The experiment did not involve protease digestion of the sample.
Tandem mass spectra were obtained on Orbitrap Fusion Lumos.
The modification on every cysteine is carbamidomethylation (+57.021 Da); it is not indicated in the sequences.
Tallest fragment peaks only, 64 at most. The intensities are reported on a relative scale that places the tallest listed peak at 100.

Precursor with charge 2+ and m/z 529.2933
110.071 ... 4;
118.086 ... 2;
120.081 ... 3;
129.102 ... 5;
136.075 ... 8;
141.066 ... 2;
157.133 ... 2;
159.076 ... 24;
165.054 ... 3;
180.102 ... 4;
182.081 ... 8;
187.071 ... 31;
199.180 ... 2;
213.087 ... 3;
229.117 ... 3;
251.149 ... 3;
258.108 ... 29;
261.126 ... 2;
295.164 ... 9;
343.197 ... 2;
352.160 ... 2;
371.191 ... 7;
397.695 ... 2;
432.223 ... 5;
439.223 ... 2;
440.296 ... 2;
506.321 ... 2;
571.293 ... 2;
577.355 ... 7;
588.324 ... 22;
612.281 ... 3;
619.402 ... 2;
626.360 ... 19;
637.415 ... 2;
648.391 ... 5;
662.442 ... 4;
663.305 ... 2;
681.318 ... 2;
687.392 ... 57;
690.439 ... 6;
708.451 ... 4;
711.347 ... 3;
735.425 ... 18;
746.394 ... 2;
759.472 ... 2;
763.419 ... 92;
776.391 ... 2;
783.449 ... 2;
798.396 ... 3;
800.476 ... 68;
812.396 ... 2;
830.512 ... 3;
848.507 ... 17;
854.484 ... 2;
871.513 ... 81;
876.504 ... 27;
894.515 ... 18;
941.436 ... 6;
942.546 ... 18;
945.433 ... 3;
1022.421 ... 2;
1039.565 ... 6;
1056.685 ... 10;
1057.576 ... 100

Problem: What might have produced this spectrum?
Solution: DAALVRHLY, near certain, 99%

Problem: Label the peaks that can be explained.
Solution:
y(1)	182.081
y(2)	295.164
y(3)	432.223
y(4)	588.324
y(5)	687.392
y(6)	800.476
y(7)	871.513
y(8)	942.546
b(2)	187.071
b(3)	258.108
b(4)	371.191
b(6)	626.360
b(7)	763.419
b(8)	876.504
y(4)-NH3	571.293
y(6)-NH3	783.449
y(7)-NH3	854.484
b(7)-NH3	746.394
a(2)	159.076
a(4)	343.197
a(7)	735.425
a(8)	848.507
prec	1057.576
int(HL)	251.149
int(ALVR)	440.296
int(LVRH)	506.321
H immonium	110.071
Y immonium	136.075

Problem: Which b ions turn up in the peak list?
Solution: b2, b3, b4, b6, b7 and b8.

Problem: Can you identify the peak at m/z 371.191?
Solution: For m/z 371.191, the assignment is b(4): the first 4 residues (DAAL), charge 1+.

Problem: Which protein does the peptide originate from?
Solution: Rho family-interacting cell polarization regulator 1 (RIPOR1, Q6ZS17, Homo sapiens), residues 900 to 908.

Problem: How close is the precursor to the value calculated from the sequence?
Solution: Since the calculated m/z is 529.2931, the error works out to +0.4 ppm.